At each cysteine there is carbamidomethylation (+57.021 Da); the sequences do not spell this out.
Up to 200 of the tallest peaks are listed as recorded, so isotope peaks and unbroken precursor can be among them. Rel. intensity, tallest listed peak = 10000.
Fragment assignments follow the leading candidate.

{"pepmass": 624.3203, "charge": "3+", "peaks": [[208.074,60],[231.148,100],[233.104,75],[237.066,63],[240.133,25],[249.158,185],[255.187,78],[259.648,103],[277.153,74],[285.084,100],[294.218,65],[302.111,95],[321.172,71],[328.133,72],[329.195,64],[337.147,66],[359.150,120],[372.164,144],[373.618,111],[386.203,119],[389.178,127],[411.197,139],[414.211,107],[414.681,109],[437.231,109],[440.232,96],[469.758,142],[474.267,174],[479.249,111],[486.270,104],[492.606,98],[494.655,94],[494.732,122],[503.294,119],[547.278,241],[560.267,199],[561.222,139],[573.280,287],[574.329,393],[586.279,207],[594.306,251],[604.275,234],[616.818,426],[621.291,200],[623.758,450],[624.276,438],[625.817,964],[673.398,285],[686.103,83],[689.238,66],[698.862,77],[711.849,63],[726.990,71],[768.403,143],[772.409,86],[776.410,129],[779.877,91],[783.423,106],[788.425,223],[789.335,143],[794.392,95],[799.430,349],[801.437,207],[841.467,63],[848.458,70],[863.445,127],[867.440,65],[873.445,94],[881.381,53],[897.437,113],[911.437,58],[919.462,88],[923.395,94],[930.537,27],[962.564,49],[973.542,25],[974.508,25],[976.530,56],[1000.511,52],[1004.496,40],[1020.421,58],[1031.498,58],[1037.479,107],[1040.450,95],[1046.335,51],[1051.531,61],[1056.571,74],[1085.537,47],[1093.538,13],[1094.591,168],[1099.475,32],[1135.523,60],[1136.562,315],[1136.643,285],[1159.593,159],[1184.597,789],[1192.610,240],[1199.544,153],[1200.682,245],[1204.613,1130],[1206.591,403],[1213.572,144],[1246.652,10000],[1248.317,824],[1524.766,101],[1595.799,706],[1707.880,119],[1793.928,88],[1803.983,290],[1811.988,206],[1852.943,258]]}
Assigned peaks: 503.294 y4, 574.329 y5 +A, 673.398 y6 +V, 788.425 y7 +D, 974.508 y8 +W, 1707.880 y14, 277.153 b2 +YL, 768.403 b6, 897.437 b7 +E, 486.270 y4-NH3, 386.203 y7-NH3++, 479.249 y8-NH3++, 1085.537 y9-H2O, 249.158 a2
Best hit: YLAEKYEWDVAEARK (fairly confident)
Mods: none
Chemical formula: C86H127N21O26
Calculated mass: 1869.9261 Da
Mass error: +6.9 ppm
Matched intensity: 7%
Backbone bonds with an ion: 8 of 14
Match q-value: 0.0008
Source protein: Elongation factor 2 (EEF2, P13639)
Residues the ladder does not order: A3-Y6, E12-K15

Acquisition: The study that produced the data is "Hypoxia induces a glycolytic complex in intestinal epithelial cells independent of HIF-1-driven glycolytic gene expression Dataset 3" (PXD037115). The material is from Homo sapiens. Conditions of this sample: strain: Caco-2; material: cells. Proteins were cut into peptides with trypsin. The peptides were measured on Q Exactive. Processing: isotope clusters collapsed and converted to charge 1; other peaks left as measured.